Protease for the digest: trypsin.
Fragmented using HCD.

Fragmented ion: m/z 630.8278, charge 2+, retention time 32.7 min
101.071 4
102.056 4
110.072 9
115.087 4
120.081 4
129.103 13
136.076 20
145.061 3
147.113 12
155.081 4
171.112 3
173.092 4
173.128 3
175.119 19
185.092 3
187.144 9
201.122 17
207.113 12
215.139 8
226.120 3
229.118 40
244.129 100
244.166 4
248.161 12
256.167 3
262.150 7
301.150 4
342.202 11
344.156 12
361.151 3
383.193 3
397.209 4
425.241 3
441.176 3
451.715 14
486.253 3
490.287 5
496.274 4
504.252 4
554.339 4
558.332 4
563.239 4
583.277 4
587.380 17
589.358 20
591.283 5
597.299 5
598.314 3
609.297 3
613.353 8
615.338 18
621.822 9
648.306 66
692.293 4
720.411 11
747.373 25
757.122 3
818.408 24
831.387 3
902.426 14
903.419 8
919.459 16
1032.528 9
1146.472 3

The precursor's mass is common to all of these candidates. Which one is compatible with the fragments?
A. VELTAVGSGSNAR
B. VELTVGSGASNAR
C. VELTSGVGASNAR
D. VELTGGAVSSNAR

Answer: A, VELTAVGSGSNAR. The number of matched b and y ions is 10 for A, 6 for B, 6 for C and 6 for D.

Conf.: 0.90
Annotated peaks:
- 244.129: VGS internal
- 648.306: y7
- 229.118: b2
- 747.373: y8
- 818.408: y9
- 175.119: y1
- 201.122: a2
- 919.459: y10
- 902.426: y10-NH3
- 451.715: y10-NH3^2
- 342.202: b3
- 187.144: LT-CO internal
- 621.822: precursor-H2O^2
- 215.139: LT internal
- 613.353: b6
- 591.283: y6
- 496.274: b5-H2O
- 102.056: immonium E
- 155.081: TA-H2O internal
- 301.150: VGSG internal
- 173.092: TA internal
- 504.252: y5
- 171.112: AV internal
- 226.120: VGS-H2O internal
- 425.241: b4-H2O
- 145.061: GS internal